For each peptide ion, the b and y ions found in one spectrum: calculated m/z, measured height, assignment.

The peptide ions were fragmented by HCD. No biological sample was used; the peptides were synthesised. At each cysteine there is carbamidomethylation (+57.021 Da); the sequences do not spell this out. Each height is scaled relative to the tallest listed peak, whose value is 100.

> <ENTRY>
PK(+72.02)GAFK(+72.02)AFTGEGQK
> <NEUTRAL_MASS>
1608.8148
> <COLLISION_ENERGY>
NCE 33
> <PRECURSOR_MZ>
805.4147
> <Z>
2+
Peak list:
pic 147.1128 / 37 [y1]
pic 298.1761 / 68 [b2]
pic 332.1928 / 34 [y3]
pic 355.1976 / 35 [b3]
pic 426.2347 / 36 [b4]
pic 461.2354 / 11 [y4]
pic 518.2569 / 35 [y5]
pic 573.3031 / 17 [b5]
pic 619.3046 / 46 [y6]
pic 766.3730 / 47 [y7]
pic 773.4192 / 24 [b6]
pic 837.4101 / 60 [y8]
pic 844.4564 / 23 [b7]
pic 1037.5262 / 39 [y9]
pic 1184.5946 / 42 [y10]
pic 1255.6317 / 15 [y11]
pic 1312.6532 / 100 [y12]
pic 1512.7693 / 22 [y13]

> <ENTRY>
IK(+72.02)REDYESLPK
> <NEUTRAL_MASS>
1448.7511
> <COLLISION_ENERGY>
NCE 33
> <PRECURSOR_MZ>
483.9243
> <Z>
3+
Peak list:
pic 147.1128 / 100 [y1]
pic 244.1656 / 87 [y2]
pic 314.2074 / 9 [b2]
pic 357.2496 / 6 [y3]
pic 357.6927 / 10 [b5++]
pic 439.2243 / 10 [b6++]
pic 444.2816 / 10 [y4]
pic 503.7456 / 5 [b7++]
pic 568.7828 / 5 [y9++]
pic 573.3243 / 7 [y5]
pic 599.3511 / 6 [b4]
pic 652.3301 / 7 [b10++]
pic 668.8408 / 20 [y10++]
pic 714.3781 / 21 [b5]
pic 736.3876 / 9 [y6]
pic 877.4414 / 11 [b6]
pic 1006.4840 / 9 [b7]
pic 1093.5160 / 35 [b8]

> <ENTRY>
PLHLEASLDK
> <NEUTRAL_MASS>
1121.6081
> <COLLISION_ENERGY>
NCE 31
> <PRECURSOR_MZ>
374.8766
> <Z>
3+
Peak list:
pic 147.1128 / 39 [y1]
pic 174.6051 / 3 [b3++]
pic 211.1441 / 9 [b2]
pic 231.6316 / 3 [y4++]
pic 262.1397 / 50 [y2]
pic 295.6685 / 26 [b5++]
pic 348.2030 / 100 [b3]
pic 388.2134 / 4 [y7++]
pic 456.7429 / 3 [y8++]
pic 461.2871 / 20 [b4]
pic 462.2558 / 33 [y4]
pic 488.7585 / 1 [b9++]
pic 513.2849 / 15 [y9++]
pic 533.2930 / 31 [y5]
pic 590.3297 / 10 [b5]
pic 661.3668 / 6 [b6]
pic 662.3356 / 24 [y6]
pic 748.3988 / 14 [b7]
pic 775.4196 / 11 [y7]

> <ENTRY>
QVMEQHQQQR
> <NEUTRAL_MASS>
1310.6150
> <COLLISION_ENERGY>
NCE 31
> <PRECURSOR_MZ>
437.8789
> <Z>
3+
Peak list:
pic 175.1190 / 27 [y1]
pic 228.1343 / 5 [b2]
pic 303.1775 / 18 [y2]
pic 348.6805 / 37 [y5++]
pic 412.7097 / 14 [y6++]
pic 431.2361 / 59 [y3]
pic 441.2003 / 3 [b7++]
pic 477.2310 / 38 [y7++]
pic 542.7513 / 100 [y8++]
pic 559.2947 / 85 [y4]
pic 569.2589 / 2 [b9++]
pic 592.2855 / 9 [y9++]
pic 616.2759 / 1 [b5]
pic 696.3536 / 37 [y5]
pic 753.3348 / 1 [b6]
pic 824.4122 / 8 [y6]
pic 953.4548 / 4 [y7]

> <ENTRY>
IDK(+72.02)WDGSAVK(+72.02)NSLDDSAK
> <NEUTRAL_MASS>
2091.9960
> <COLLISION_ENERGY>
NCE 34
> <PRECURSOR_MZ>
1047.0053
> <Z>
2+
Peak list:
pic 147.1128 / 12 [y1]
pic 218.1499 / 9 [y2]
pic 229.1183 / 12 [b2]
pic 305.1819 / 19 [y3]
pic 420.2089 / 26 [y4]
pic 429.2344 / 100 [b3]
pic 535.2358 / 35 [y5]
pic 615.3137 / 12 [b4]
pic 648.3199 / 16 [y6]
pic 730.3406 / 6 [b5]
pic 735.3519 / 37 [y7]
pic 787.3621 / 3 [b6]
pic 849.3948 / 47 [y8]
pic 874.3941 / 2 [b7]
pic 945.4312 / 3 [b8]
pic 1049.5110 / 63 [y9]
pic 1148.5793 / 33 [y10]
pic 1219.6165 / 29 [y11]
pic 1306.6486 / 14 [y12]
pic 1363.6699 / 41 [y13]
pic 1478.6969 / 38 [y14]
pic 1664.7762 / 18 [y15]

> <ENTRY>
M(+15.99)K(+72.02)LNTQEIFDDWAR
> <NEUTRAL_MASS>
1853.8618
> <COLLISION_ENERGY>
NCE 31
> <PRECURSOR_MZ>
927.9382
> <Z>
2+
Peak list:
pic 175.1190 / 50 [y1]
pic 246.1561 / 27 [y2]
pic 348.1588 / 100 [b2]
pic 432.2354 / 69 [y3]
pic 461.2428 / 83 [b3]
pic 547.2623 / 34 [y4]
pic 575.2858 / 21 [b4]
pic 662.2892 / 12 [y5]
pic 809.3577 / 55 [y6]
pic 922.4418 / 34 [y7]
pic 1051.4844 / 46 [y8]
pic 1179.5430 / 25 [y9]
pic 1280.5906 / 32 [y10]
pic 1394.6335 / 58 [y11]
pic 1507.7175 / 42 [y12]

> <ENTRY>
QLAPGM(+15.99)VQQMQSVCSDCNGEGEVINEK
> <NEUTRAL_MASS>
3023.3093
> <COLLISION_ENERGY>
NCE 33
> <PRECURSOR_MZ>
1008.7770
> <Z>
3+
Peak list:
pic 147.1128 / 64 [y1]
pic 242.1499 / 36 [b2]
pic 276.1554 / 36 [y2]
pic 313.1870 / 73 [b3]
pic 390.1983 / 100 [y3]
pic 503.2824 / 45 [y4]
pic 788.4149 / 35 [y7]
pic 974.4789 / 45 [y9]

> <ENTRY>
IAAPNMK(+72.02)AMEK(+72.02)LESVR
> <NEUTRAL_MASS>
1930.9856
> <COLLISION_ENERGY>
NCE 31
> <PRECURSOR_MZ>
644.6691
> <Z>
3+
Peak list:
pic 175.1190 / 50 [y1]
pic 185.1284 / 86 [b2]
pic 256.1656 / 43 [b3]
pic 274.1874 / 15 [y2]
pic 353.2183 / 2 [b4]
pic 361.2194 / 62 [y3]
pic 399.7126 / 27 [b7++]
pic 402.2347 / 7 [y6++]
pic 435.2311 / 6 [b8++]
pic 466.7560 / 2 [y7++]
pic 467.2613 / 10 [b5]
pic 490.2620 / 88 [y4]
pic 565.2726 / 2 [b10++]
pic 567.7948 / 1 [y9++]
pic 598.3018 / 20 [b6]
pic 603.3461 / 100 [y5]
pic 665.3307 / 8 [b11++]
pic 667.8528 / 1 [y10++]
pic 721.8727 / 1 [b12++]
pic 733.3731 / 2 [y11++]
pic 798.4178 / 16 [b7]
pic 803.4622 / 68 [y6]
pic 829.9100 / 3 [b14++]
pic 838.9210 / 16 [y13++]
pic 869.4550 / 25 [b8]
pic 879.4443 / 2 [b15++]
pic 909.9581 / 1 [y15++]
pic 932.5048 / 81 [y7]
pic 1000.4954 / 4 [b9]
pic 1063.5452 / 49 [y8]
pic 1129.5381 / 7 [b10]
pic 1134.5823 / 45 [y9]
pic 1329.6542 / 6 [b11]
pic 1334.6985 / 8 [y10]
pic 1465.7389 / 3 [y11]

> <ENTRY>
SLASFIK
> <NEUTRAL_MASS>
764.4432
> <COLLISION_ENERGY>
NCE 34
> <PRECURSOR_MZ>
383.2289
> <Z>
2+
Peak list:
pic 147.1128 / 65 [y1]
pic 201.1234 / 63 [b2]
pic 260.1969 / 2 [y2]
pic 272.1605 / 72 [b3]
pic 283.1708 / 3 [y5++]
pic 359.1925 / 2 [b4]
pic 494.2973 / 5 [y4]
pic 506.2609 / 24 [b5]
pic 565.3344 / 100 [y5]

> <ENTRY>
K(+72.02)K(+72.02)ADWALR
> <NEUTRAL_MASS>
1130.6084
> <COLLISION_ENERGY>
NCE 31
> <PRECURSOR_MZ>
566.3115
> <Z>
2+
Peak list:
pic 175.1190 / 65 [y1]
pic 288.2030 / 17 [y2]
pic 359.2401 / 9 [y3]
pic 387.1951 / 10 [b5++]
pic 401.2395 / 31 [b2]
pic 466.2534 / 1 [y7++]
pic 545.3195 / 46 [y4]
pic 587.3035 / 4 [b4]
pic 660.3464 / 20 [y5]
pic 731.3835 / 100 [y6]
pic 844.4199 / 2 [b6]
pic 931.4996 / 41 [y7]

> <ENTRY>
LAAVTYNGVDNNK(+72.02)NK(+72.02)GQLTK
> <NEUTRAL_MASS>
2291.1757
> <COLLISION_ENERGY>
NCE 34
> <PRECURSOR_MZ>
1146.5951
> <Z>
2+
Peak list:
pic 147.1128 / 21 [y1]
pic 185.1284 / 80 [b2]
pic 248.1605 / 24 [y2]
pic 256.1656 / 100 [b3]
pic 355.2340 / 7 [b4]
pic 361.2445 / 25 [y3]
pic 456.2816 / 10 [b5]
pic 546.3246 / 61 [y5]
pic 746.4407 / 42 [y6]
pic 790.4094 / 6 [b8]
pic 860.4836 / 52 [y7]
pic 1060.5997 / 23 [y8]
pic 1174.6426 / 21 [y9]
pic 1288.6855 / 35 [y10]
pic 1403.7125 / 51 [y11]
pic 1502.7809 / 7 [y12]
pic 1559.8024 / 34 [y13]
pic 1673.8453 / 22 [y14]
pic 1836.9087 / 11 [y15]
pic 1937.9563 / 9 [y16]

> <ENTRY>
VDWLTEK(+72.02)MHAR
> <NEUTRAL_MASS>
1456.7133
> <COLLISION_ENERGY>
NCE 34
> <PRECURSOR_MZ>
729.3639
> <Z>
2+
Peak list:
pic 175.1190 / 14 [y1]
pic 215.1026 / 6 [b2]
pic 246.1561 / 10 [y2]
pic 383.2150 / 12 [y3]
pic 401.1819 / 22 [b3]
pic 472.7346 / 6 [y7++]
pic 472.7398 / 6 [b7++]
pic 514.2555 / 15 [y4]
pic 529.2766 / 6 [y8++]
pic 622.3162 / 4 [y9++]
pic 679.8297 / 3 [y10++]
pic 714.3716 / 23 [y5]
pic 843.4141 / 25 [y6]
pic 944.4619 / 100 [y7]
pic 944.4724 / 100 [b7]
pic 1057.5459 / 34 [y8]
pic 1212.5718 / 3 [b9]
pic 1243.6252 / 6 [y9]
pic 1358.6521 / 3 [y10]